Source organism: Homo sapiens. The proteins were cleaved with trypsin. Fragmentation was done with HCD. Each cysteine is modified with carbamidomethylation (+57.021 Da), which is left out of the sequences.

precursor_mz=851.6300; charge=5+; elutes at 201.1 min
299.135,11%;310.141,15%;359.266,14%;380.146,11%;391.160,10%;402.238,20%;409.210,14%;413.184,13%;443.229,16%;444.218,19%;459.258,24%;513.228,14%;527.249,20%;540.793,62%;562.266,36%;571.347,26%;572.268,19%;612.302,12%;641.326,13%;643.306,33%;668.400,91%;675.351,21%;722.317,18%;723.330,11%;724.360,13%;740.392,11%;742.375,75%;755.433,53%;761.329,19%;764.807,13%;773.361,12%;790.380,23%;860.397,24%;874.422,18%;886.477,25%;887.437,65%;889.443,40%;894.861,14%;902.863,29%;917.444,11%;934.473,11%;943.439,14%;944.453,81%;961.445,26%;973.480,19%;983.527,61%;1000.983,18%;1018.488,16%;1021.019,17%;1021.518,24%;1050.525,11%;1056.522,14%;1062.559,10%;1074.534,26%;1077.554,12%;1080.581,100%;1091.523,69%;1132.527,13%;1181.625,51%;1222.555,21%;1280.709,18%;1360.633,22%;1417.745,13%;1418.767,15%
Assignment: ADKQEAVFENLDKPGETQVISYEMLHVTPPMSPPDVLK with an M+1 precursor (prob. 0.90)
PTMs: none; Formula: C189H298N46O61S2; Monoisotopic mass: 4252.1072 Da; Share of listed intensity explained: 56%; Protein: Sulfide:quinone oxidoreductase, mitochondrial (SQOR, Q9Y6N5); Neutral mass: 4253.114 Da (M+1 peak)
Annotated peaks:
y10	1080.581
y6	668.400
b7	742.375
y10²⁺	540.793
y9	983.527
y7	755.433
y11	1181.625
b8	889.443
b6	643.306
y5	571.347
y8	886.477
y18²⁺ iso1	1021.518
b12	1360.633
b5	572.268
b18²⁺	1000.983
y12	1280.709
y18²⁺	1021.019
b9	1018.488
b4	443.229
int PPD	310.141
y3	359.266
int PPDV	409.210
int PGETQ	513.228
y13	1417.745
int PPMS	413.184
b10	1132.527
b7-H2O	724.360
y19²⁺	1077.554
int PGETQV	612.302
b19²⁺	1050.525
int SYE	380.146
int FEN	391.160
y10-H2O	1062.559